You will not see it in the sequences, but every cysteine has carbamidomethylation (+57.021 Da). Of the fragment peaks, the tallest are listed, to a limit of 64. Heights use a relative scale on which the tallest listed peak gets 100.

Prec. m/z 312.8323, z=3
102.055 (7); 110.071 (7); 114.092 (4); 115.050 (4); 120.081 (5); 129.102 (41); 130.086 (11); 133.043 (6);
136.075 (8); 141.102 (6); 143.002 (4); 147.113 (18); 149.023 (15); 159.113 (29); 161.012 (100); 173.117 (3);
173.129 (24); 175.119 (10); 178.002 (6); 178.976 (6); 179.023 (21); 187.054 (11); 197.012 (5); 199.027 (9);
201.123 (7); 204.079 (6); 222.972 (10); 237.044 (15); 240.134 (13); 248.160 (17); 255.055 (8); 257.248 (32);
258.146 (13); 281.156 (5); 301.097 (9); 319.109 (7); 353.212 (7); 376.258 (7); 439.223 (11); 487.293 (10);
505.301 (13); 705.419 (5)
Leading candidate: CASLEKTK (very high, 99%)
PTMs: only the fixed ones
Molecular formula: C38H69N11O14S
Matched intensity: 30%
Cleavages seen: 6 of 7
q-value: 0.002
Order not shown by the fragments: C1-A2
Peak identities: 102.055 (E immonium); 129.102 (y1-18); 130.086 (y1-17); 133.043 (a1); 147.113 (y1); 204.079 (a2); 248.160 (y2); 301.097 (b3-18); 319.109 (b3); 353.212 (y6^2); 376.258 (y3); 487.293 (y4-18); 505.301 (y4); 705.419 (y6)

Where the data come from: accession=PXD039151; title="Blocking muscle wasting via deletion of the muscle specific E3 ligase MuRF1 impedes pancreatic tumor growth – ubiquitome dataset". Taxon: Mus musculus. The peptides come from proteins digested with trypsin. Acquisition: HCD on Orbitrap Fusion Lumos.